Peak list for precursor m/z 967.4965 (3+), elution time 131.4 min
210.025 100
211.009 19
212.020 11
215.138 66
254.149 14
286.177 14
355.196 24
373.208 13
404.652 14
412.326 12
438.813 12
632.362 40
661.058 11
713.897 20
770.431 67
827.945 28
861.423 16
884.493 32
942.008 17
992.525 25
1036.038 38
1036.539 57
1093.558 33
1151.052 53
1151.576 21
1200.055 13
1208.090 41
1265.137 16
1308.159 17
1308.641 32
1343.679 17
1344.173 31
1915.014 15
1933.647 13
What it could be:
* TLASLNDDSTDIDLYPQELPRIPASR: 99%
PTMs: none | Formula: C125H202N34O45 | Bond coverage: 14 of 25 | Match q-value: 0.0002 | Order not fixed by the main ion series: T1-L2, P16-R26
Peak labels:
m/z 215.138: b2
m/z 286.177: b3
m/z 355.196: b4-H2O
m/z 373.208: b4
m/z 632.362: y11(2+)
m/z 713.897: y12(2+)
m/z 770.431: y13(2+)
m/z 827.945: y14(2+)
m/z 884.493: y15(2+)
m/z 942.008: y16(2+)
m/z 992.525: y17(2+)
m/z 1036.038: y18(2+)
m/z 1036.539: y18(2+) 13C
m/z 1093.558: y19(2+)
m/z 1151.052: y20(2+)
m/z 1208.090: y21(2+)
m/z 1308.159: y23(2+)
m/z 1343.679: y24(2+)
m/z 1344.173: y24(2+) 13C

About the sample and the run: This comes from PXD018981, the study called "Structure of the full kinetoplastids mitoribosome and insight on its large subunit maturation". Organisms in this study: Leishmania tarentolae and Trypanosoma cruzi cruzi. The proteins had been digested by trypsin. MS used: Q Exactive.